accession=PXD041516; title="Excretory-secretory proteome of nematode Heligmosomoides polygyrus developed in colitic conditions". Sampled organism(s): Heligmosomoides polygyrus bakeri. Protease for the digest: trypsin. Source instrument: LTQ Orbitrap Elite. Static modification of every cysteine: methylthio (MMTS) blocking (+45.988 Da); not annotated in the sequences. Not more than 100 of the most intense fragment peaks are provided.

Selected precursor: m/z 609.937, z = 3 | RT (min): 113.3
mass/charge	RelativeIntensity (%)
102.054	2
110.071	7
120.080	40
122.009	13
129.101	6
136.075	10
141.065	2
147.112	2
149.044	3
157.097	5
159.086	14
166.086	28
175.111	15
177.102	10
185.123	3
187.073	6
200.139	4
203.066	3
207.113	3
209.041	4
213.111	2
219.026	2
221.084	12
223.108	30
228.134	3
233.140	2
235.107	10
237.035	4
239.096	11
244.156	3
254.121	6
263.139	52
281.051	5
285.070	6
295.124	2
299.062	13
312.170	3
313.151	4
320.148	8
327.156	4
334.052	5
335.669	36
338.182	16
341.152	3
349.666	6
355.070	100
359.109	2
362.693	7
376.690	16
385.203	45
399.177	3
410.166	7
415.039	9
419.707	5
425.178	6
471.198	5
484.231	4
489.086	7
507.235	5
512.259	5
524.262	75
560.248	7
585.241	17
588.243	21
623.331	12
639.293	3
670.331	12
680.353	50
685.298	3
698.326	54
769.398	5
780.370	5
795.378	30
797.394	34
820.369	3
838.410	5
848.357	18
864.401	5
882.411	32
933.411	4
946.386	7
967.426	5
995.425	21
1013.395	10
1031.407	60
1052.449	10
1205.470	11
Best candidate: GEFHNLVCSDGVWYR
Certainty: 99%
Alternative assignments: none in contention
PTMs: only the fixed ones
Theoretical neutral mass: 1826.7869 Da
Backbone bonds with an ion: 11 of 14
Source protein: Sushi domain-containing protein (HPBE_LOCUS14078, A0A183FZB9)
Residues: 63-77
Taxon: Heligmosomoides polygyrus
Marked peaks: 338.182 (y_2) | 524.262 (y_3) | 623.331 (y_4) | 312.170 (y_4++) | 680.353 (y_5) | 795.378 (y_6) | 882.411 (y_7) | 1031.407 (y_8) | 187.073 (b_2) | 471.198 (b_4) | 585.241 (b_5) | 698.326 (b_6) | 349.666 (b_6++) | 797.394 (b_7) | 946.386 (b_8) | 1205.470 (b_11) | 507.235 (y_3-NH3) | 254.121 (y_3-NH3++) | 864.401 (y_7-H2O) | 1013.395 (y_8-H2O) | 341.152 (b_6-NH3++) | 780.370 (b_7-NH3) | 670.331 (a_6) | 769.398 (a_7) | 129.101 (int GV-CO) | 157.097 (int GV) | 200.139 (int NL-CO) | 203.066 (int SD) | 209.041 (int CS-CO) | 219.026 (int CS-H2O) | 228.134 (int NL) | 237.035 (int CS) | 399.177 (int FHN) | 512.259 (int FHNL) | 102.054 (immonium E) | 110.071 (immonium H) | 120.080 (immonium F) | 136.075 (immonium Y)